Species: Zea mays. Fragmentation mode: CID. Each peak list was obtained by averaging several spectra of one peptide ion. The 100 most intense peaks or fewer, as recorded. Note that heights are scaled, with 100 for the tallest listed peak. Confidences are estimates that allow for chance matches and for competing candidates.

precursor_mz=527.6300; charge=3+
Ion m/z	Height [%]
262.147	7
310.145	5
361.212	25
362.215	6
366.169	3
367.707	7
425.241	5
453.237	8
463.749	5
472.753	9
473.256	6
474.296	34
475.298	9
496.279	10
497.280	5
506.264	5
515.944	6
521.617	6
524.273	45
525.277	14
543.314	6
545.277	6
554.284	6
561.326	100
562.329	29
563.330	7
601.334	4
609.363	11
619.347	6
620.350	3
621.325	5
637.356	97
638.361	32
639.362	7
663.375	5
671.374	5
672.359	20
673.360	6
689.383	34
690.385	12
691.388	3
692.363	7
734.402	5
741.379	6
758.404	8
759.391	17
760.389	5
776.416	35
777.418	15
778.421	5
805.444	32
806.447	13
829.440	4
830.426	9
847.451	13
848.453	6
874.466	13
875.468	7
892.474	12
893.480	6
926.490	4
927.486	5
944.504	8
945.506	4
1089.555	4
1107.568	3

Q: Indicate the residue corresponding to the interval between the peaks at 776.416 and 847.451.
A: The interval measures 71.035 and matches alanine (A), residue mass 71.037.

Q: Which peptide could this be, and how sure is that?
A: LTTHAIPASQSLVSR (prob. 0.99)

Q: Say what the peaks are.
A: 262.147 [y2+]; 310.145 [internal THA]; 361.212 [y3+]; 362.215 [y3+ isotope]; 367.707 [b7++]; 425.241 [a4+]; 453.237 [b4+]; 463.749 [y9-H2O++]; 472.753 [y9++]; 473.256 [y9++ isotope]; 474.296 [y4+]; 475.298 [y4+ isotope]; 496.279 [a5+]; 497.280 [a5+ isotope]; 506.264 [b5-H2O+]; 521.617 [precursor-H2O+++]; 524.273 [b5+]; 525.277 [b5+ isotope]; 543.314 [y5-H2O+]; 545.277 [b11-H2O++]; 554.284 [b11++]; 561.326 [y5+]; 562.329 [y5+ isotope]; 563.330 [y5+ 2nd isotope]; 609.363 [a6+]; 619.347 [b6-H2O+]; 620.350 [b6-H2O+ isotope]; 637.356 [b6+]; 638.361 [b6+ isotope]; 639.362 [b6+ 2nd isotope]; 671.374 [y6-H2O+]; 672.359 [y6-NH3+]; 673.360 [y6-NH3+ isotope]; 689.383 [y6+]; 690.385 [y6+ isotope]; 691.388 [y6+ 2nd isotope]; 734.402 [b7+]; 758.404 [y7-H2O+]; 759.391 [y7-NH3+]; 760.389 [y7-NH3+ isotope]; 776.416 [y7+]; 777.418 [y7+ isotope]; 778.421 [y7+ 2nd isotope]; 805.444 [b8+]; 806.447 [b8+ isotope]; 829.440 [y8-H2O+]; 830.426 [y8-NH3+]; 847.451 [y8+]; 848.453 [y8+ isotope]; 874.466 [b9-H2O+]; 875.468 [b9-H2O+ isotope]; 892.474 [b9+]; 893.480 [b9+ isotope]; 926.490 [y9-H2O+]; 944.504 [y9+]; 945.506 [y9+ isotope]; 1089.555 [b11-H2O+]; 1107.568 [b11+]

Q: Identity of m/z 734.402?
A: Identity of m/z 734.402: b7+ - the first 7 residues (LTTHAIP), charge 1+.

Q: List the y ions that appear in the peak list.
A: y2, y3, y4, y5, y6, y7, y8 and y9.

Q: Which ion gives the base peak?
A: m/z 561.326: y5+, the last 5 residues (SLVSR), charge 1+.

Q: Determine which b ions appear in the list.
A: b4, b5, b6, b7, b8, b9 and b11.